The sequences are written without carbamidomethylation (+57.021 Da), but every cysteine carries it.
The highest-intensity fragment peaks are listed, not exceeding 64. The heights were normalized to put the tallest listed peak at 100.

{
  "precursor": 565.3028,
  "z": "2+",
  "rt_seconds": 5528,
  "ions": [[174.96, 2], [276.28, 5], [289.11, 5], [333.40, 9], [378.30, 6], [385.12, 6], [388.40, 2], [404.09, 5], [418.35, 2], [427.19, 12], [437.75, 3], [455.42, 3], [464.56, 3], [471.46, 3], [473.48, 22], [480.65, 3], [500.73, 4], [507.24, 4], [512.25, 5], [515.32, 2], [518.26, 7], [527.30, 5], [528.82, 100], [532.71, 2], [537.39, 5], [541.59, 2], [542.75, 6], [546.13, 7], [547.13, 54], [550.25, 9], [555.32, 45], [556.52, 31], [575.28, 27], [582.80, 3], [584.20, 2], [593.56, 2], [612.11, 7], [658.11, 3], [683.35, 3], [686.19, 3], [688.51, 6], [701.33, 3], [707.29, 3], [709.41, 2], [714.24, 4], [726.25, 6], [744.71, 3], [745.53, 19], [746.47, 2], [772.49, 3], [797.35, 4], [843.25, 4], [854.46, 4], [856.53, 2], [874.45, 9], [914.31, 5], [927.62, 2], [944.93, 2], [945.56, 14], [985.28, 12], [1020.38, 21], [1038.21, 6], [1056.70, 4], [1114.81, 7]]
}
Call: AIAEGLGNAGTR
Chance of being right: 99%
Also possible: none in contention
Matched intensity: 34%
Source protein: Major ampullate spidroin 3B variant 3 (MaSp3B3, A0A8X6WIM3)
Location: 2765-2776
Species: Trichonephila clavipes
Observed mass: 1128.591 Da
Identified fragments:
b6	555.32
y6	575.28
y10^2	473.48
y8	745.53
y10	945.56
y9	874.45
y3	333.40
y5	518.26
b4	385.12
b8	726.25
y7	688.51
y4	404.09
b6-H2O	537.39
y2	276.28
b9	797.35
b10	854.46
b8-NH3	709.41
y9-H2O	856.53
y8 M+1	746.47

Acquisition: The sample comes from Trichonephila clavipes. Digestion protease: trypsin. Instrument of acquisition: LTQ Orbitrap. Expect fragment mass errors of up to 0.5 m/z.